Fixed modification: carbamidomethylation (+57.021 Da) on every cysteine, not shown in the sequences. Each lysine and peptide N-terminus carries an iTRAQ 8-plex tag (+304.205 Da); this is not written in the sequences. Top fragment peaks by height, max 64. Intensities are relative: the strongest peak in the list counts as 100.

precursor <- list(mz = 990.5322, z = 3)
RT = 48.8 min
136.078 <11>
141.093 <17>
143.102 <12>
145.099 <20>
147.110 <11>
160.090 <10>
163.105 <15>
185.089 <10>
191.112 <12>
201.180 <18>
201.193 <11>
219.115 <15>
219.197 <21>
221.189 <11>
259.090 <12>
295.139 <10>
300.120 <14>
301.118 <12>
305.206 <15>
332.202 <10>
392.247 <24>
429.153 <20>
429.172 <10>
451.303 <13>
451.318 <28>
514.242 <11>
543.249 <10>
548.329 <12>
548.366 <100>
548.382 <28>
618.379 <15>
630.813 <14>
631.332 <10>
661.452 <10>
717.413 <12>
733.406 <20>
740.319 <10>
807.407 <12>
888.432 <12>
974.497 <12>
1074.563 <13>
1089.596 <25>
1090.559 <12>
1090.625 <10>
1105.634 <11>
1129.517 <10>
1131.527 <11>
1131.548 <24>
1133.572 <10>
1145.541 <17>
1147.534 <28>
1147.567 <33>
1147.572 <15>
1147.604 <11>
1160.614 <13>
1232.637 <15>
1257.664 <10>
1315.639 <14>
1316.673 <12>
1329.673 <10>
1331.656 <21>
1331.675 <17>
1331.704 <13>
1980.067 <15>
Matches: {"SP[Oxidation]IDNGADGIAFFIAAPDSEIPK": "low, 40%"}
Observed mass: 2968.575 Da
Annotation: 451.318 is y1; 548.366 is y2; 661.452 is y3; 1089.596 is y7; 392.247 is b1; 618.379 is b3; 733.406 is b4; 1147.567 is b9; 1331.675 is b11; 300.120 is int. PDS

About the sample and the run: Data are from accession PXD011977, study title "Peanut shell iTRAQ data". The biological source of the sample is Arachis hypogaea. Recorded for this sample: run type: fraction series; material: shell; extract: high-pH reversed-phase peptide fraction; itraq channels: mixed treatment conditions. Proteolysis: trypsin. Mass spectrometer: TripleTOF 5600.